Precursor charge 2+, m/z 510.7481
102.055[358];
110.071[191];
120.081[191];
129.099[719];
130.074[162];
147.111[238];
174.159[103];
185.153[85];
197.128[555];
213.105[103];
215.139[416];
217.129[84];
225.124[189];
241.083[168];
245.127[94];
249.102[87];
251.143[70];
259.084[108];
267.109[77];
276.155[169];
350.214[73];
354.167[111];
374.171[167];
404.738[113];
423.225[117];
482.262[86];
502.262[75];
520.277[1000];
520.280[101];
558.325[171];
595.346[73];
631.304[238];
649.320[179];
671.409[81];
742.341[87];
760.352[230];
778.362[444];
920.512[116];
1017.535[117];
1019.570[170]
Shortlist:
1. ELEEPFEK [0.99]
Formula: C46H69N9O17; Monoisotopic mass: 1019.4811 Da; Matched intensity: 53%; Cleavages seen: 6 of 7; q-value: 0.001
Matched peaks: [(520.277, "y4"), (778.362, "y6"), (215.139, "a2"), (102.055, "a1"), (147.111, "y1"), (631.304, "y5-H2O"), (760.352, "y6-H2O"), (120.081, "immonium F"), (225.124, "b2-H2O"), (649.320, "y5"), (276.155, "y2"), (374.171, "int EPF"), (423.225, "y3"), (354.167, "b3-H2O"), (245.127, "int PF"), (502.262, "y4-H2O")]

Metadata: Proteins were proteolysed with trypsin.